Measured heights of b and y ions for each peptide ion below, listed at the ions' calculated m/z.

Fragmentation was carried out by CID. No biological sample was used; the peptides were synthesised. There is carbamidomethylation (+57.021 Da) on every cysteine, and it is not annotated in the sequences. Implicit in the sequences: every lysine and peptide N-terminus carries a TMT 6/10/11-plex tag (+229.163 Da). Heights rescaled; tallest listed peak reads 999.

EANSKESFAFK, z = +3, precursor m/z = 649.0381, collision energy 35
359.213; 220 [b1]
376.276; 400 [y1]
414.744; 140 [y5^2]
430.250; 100 [b2]
479.266; 10 [y6^2]
494.795; 260 [b5^2]
523.344; 410 [y2]
544.293; 120 [b3]
559.316; 999 [b6^2]
594.381; 430 [y3]
602.832; 360 [b7^2]
631.325; 160 [b4]
657.895; 80 [y7^2]
676.367; 380 [b8^2]
701.411; 150 [y8^2]
711.885; 440 [b9^2]
741.450; 230 [y4]
758.432; 180 [y9^2]
785.419; 420 [b10^2]
793.951; 729 [y10^2]
828.482; 420 [y5]
957.524; 130 [y6]
1117.625; 30 [b6]
1204.657; 10 [b7]
1351.726; 20 [b8]
1569.831; 10 [b10]

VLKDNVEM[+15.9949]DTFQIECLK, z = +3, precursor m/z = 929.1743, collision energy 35
376.276; 333 [y1]
457.807; 523 [b4^2]
489.360; 143 [y2]
514.829; 95 [b5^2]
564.363; 95 [b6^2]
628.884; 238 [b7^2]
649.390; 428 [y3]
702.402; 95 [b8^2]
759.916; 761 [b9^2]
778.433; 999 [y4]
810.439; 238 [b10^2]
879.436; 95 [y12^2]
883.974; 333 [b11^2]
891.517; 476 [y5]
914.608; 190 [b4]
948.003; 714 [b12^2]
1004.545; 571 [b13^2]
1019.576; 285 [y6]
1069.066; 380 [b14^2]
1127.719; 95 [b6]
1149.082; 190 [b15^2]
1166.644; 190 [y7]
1205.624; 190 [b16^2]
1229.142; 95 [y16^2]
1256.761; 95 [b7]
1267.692; 428 [y8]
1382.719; 95 [y9]
1529.754; 48 [y10]
1871.908; 95 [y13]

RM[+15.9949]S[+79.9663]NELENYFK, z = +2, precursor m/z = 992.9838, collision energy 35
376.276; 170 [y1]
386.271; 60 [b1]
472.199; 20 [b5^2]
523.344; 70 [y2]
533.307; 20 [b2]
586.313; 20 [y7^2]
593.262; 20 [b7^2]
643.335; 10 [y8^2]
650.284; 20 [b8^2]
686.407; 90 [y3]
700.305; 20 [b3]
726.834; 20 [y9^2]
731.815; 50 [b9^2]
800.450; 250 [y4]
805.350; 380 [b10^2]
814.348; 40 [b4]
929.493; 999 [y5]
1042.577; 160 [y6]
1056.475; 60 [b6]
1171.620; 40 [y7]
1185.517; 100 [b7]
1285.663; 130 [y8]
1299.560; 20 [b8]
1452.661; 30 [y9]
1462.624; 20 [b9]
1609.692; 70 [b10]

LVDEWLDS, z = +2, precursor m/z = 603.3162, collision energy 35
221.077; 100 [y2]
334.161; 50 [y3]
343.254; 699 [b1]
442.323; 999 [b2]
520.240; 150 [y4]
557.350; 200 [b3]
686.392; 200 [b4]
872.472; 599 [b5]
985.556; 549 [b6]
1100.583; 100 [b7]

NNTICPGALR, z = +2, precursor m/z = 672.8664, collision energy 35
288.203; 30 [y2]
344.213; 220 [b1]
359.240; 20 [y3]
416.262; 70 [y4]
458.256; 240 [b2]
513.314; 450 [y5]
559.304; 679 [b3]
786.429; 330 [y7]
832.418; 999 [b5]
887.477; 320 [y8]
929.471; 60 [b6]
986.493; 130 [b7]
1001.520; 350 [y9]
1057.530; 380 [b8]
1170.614; 360 [b9]

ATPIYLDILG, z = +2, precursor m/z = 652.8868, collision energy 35
612.392; 250 [b4]
888.539; 749 [b6]
1003.566; 999 [b7]
1004.566; 500 [y9]
1116.650; 500 [b8]

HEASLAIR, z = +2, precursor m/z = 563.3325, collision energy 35
175.119; 333 [y1]
367.229; 416 [b1]
384.216; 166 [b5^2]
419.735; 416 [b6^2]
472.324; 83 [y4]
476.277; 83 [b7^2]
496.272; 666 [b2]
630.393; 916 [y6]
654.341; 166 [b4]
759.436; 833 [y7]
767.425; 333 [b5]
838.462; 999 [b6]
951.546; 749 [b7]

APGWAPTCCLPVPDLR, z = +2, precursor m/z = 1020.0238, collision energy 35
288.203; 110 [y2]
301.207; 150 [b1]
398.260; 20 [b2]
455.282; 80 [b3]
500.283; 150 [y4]
599.351; 30 [y5]
615.802; 10 [y10^2]
641.361; 270 [b4]
664.328; 40 [y11^2]
696.404; 280 [y6]
699.847; 30 [y12^2]
712.398; 410 [b5]
792.887; 20 [y13^2]
809.488; 80 [y7]
869.924; 450 [y15^2]
910.498; 40 [b7]
969.519; 110 [y8]
1070.529; 40 [b8]
1129.549; 70 [y9]
1230.597; 120 [y10]
1327.650; 999 [y11]
1343.644; 220 [b10]
1398.687; 370 [y12]
1440.697; 30 [b11]
1539.765; 200 [b12]
1584.766; 50 [y13]
1641.788; 50 [y14]
1738.840; 719 [y15]
1751.845; 390 [b14]
1864.929; 30 [b15]

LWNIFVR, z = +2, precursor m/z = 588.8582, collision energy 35
175.119; 180 [y1]
274.187; 40 [y2]
343.254; 350 [b1]
421.256; 80 [y3]
529.334; 160 [b2]
534.340; 80 [y4]
643.377; 619 [b3]
648.383; 220 [y5]
756.461; 999 [b4]
834.462; 899 [y6]
903.529; 929 [b5]
1002.597; 549 [b6]

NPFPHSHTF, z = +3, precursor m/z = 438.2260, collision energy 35
166.086; 120 [y1]
267.134; 160 [y2]
314.646; 10 [y5^2]
344.213; 999 [b1]
363.172; 320 [y6^2]
404.193; 40 [y3]
411.727; 130 [b5^2]
441.266; 80 [b2]
455.243; 30 [b6^2]
485.233; 10 [y8^2]
491.225; 60 [y4]
523.772; 330 [b7^2]
574.296; 230 [b8^2]
588.334; 390 [b3]
628.284; 90 [y5]
725.337; 659 [y6]
822.446; 20 [b5]
909.478; 20 [b6]

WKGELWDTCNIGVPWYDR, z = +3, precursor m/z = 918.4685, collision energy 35
368.674; 10 [y5^2]
387.257; 20 [b2^2]
415.768; 10 [b3^2]
416.250; 30 [b1]
446.719; 20 [y7^2]
453.209; 40 [y3]
480.289; 220 [b4^2]
536.831; 120 [b5^2]
560.283; 10 [y9^2]
629.871; 110 [b6^2]
639.289; 40 [y4]
640.298; 20 [y10^2]
687.385; 889 [b7^2]
690.822; 20 [y11^2]
736.341; 999 [y5]
737.908; 430 [b8^2]
748.335; 20 [y12^2]
773.507; 60 [b2]
817.924; 130 [b9^2]
830.529; 80 [b3]
835.410; 80 [y6]
841.375; 20 [y13^2]
874.945; 579 [b10^2]
892.431; 599 [y7]
897.917; 70 [y14^2]
931.487; 300 [b11^2]
959.571; 589 [b4]
990.949; 10 [y16^2]
1005.515; 120 [y8]
1009.532; 889 [b13^2]
1072.656; 90 [b5]
1119.558; 120 [y9]
1151.098; 30 [b15^2]
1169.578; 40 [y17^2]
1232.630; 10 [b16^2]
1258.735; 50 [b6]
1279.589; 80 [y10]
1290.143; 100 [b17^2]
1373.762; 80 [b7]
1380.636; 280 [y11]
1474.809; 30 [b8]
1495.663; 50 [y12]
1681.743; 40 [y13]
1794.827; 20 [y14]
1861.967; 20 [b11]

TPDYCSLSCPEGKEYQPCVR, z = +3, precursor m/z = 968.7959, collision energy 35
330.168; 20 [y5^2]
331.218; 90 [b1]
434.218; 10 [y3]
531.271; 150 [y4]
543.298; 190 [b3]
654.850; 30 [y8^2]
659.329; 50 [y5]
683.361; 310 [y9^2]
706.361; 100 [b4]
796.409; 380 [y11^2]
822.393; 230 [y6]
866.392; 50 [b5]
876.424; 120 [y12^2]
919.940; 180 [y13^2]
951.435; 200 [y7]
953.424; 70 [b6]
976.482; 20 [y14^2]
977.476; 30 [b13^2]
1019.998; 120 [y15^2]
1041.997; 180 [b14^2]
1066.508; 30 [b7]
1100.013; 80 [y16^2]
1123.529; 130 [b15^2]
1153.540; 30 [b8]
1181.545; 999 [y17^2]
1187.558; 490 [b16^2]
1239.058; 30 [y18^2]
1287.585; 549 [y19^2]
1308.693; 80 [y8]
1313.570; 80 [b9]
1316.100; 40 [b18^2]
1365.715; 220 [y9]
1494.757; 10 [y10]
1539.666; 110 [b11]
1591.810; 70 [y11]
1751.841; 20 [y12]
1951.957; 20 [y14]

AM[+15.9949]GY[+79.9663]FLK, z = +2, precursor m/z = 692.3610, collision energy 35
301.207; 699 [b1]
376.276; 999 [y1]
448.243; 330 [b2]
489.360; 240 [y2]
505.264; 80 [b3]
542.261; 70 [y6^2]
636.428; 300 [y3]
748.294; 60 [b4]
879.458; 140 [y4]
895.362; 150 [b5]
936.479; 819 [y5]
1008.446; 769 [b6]
1083.515; 460 [y6]

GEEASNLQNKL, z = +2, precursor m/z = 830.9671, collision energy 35
287.192; 30 [b1]
416.234; 160 [b2]
489.360; 110 [y2]
545.277; 300 [b3]
603.403; 230 [y3]
616.314; 170 [b4]
687.875; 10 [y10^2]
703.346; 110 [b5]
731.461; 170 [y4]
765.420; 999 [b10^2]
844.545; 100 [y5]
930.473; 160 [b7]
958.588; 110 [y6]
1045.620; 240 [y7]
1058.532; 200 [b8]
1116.657; 290 [y8]
1172.574; 100 [b9]
1245.700; 160 [y9]
1374.743; 40 [y10]